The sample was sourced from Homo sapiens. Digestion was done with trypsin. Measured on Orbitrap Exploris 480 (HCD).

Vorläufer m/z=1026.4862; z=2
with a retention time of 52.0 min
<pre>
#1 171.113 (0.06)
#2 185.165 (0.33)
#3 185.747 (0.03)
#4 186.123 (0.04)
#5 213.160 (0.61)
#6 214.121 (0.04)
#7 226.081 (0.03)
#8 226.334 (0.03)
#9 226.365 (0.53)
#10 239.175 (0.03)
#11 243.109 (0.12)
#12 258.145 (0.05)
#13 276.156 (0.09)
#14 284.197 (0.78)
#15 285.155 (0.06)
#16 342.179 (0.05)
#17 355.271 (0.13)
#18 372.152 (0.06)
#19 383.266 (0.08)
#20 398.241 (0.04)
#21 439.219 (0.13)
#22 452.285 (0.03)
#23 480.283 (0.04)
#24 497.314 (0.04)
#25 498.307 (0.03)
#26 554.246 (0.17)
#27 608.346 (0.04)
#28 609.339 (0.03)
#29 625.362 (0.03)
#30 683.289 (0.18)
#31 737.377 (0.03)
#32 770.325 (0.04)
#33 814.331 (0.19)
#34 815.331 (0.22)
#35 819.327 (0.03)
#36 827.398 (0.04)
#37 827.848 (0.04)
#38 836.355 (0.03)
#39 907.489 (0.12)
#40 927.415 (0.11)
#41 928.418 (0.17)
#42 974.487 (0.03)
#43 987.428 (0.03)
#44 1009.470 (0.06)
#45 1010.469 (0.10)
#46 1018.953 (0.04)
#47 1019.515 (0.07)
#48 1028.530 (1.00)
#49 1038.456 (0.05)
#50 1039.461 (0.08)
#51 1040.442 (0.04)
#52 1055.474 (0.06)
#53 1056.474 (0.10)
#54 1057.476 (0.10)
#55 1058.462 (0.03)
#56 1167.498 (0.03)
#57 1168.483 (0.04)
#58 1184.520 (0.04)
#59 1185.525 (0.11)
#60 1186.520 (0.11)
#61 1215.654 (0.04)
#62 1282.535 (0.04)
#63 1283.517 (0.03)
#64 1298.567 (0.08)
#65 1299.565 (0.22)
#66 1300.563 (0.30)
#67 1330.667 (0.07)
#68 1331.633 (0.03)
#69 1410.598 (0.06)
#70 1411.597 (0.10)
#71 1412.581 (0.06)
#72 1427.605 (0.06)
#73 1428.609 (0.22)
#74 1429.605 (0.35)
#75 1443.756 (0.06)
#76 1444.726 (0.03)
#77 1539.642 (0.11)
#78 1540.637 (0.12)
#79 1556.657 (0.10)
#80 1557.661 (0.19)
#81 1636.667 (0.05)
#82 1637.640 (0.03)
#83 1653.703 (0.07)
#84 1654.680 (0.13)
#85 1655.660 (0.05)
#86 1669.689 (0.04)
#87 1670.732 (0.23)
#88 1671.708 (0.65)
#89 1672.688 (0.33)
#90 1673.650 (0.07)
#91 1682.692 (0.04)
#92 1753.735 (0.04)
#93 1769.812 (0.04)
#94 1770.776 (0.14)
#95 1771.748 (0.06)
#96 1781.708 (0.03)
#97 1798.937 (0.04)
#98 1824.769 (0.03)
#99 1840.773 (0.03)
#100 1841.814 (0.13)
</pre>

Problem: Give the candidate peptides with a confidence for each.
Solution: VLAVNQENEQLMEDYEK - 0.99

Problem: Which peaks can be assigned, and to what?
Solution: 276.156 y2, 439.219 y3, 554.246 y4, 683.289 y5, 814.331 y6, 927.415 y7, 1055.474 y8, 1184.520 y9, 1298.567 y10, 1427.605 y11, 1669.689 y13, 213.160 b2, 284.197 b3, 383.266 b4, 497.314 b5, 625.362 b6, 258.145 y2-H2O, 1038.456 y8-NH3, 1167.498 y9-NH3, 480.283 b5-NH3, 608.346 b6-NH3, 737.377 b7-NH3, 185.165 a2, 355.271 a4, 285.155 int AVN, 342.179 int VNQ, 372.152 int NQE, 398.241 int LAVN

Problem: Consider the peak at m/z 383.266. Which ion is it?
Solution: Peak m/z 383.266 -> b4: the first 4 residues (VLAV), charge 1+.

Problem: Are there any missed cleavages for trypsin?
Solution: Zero.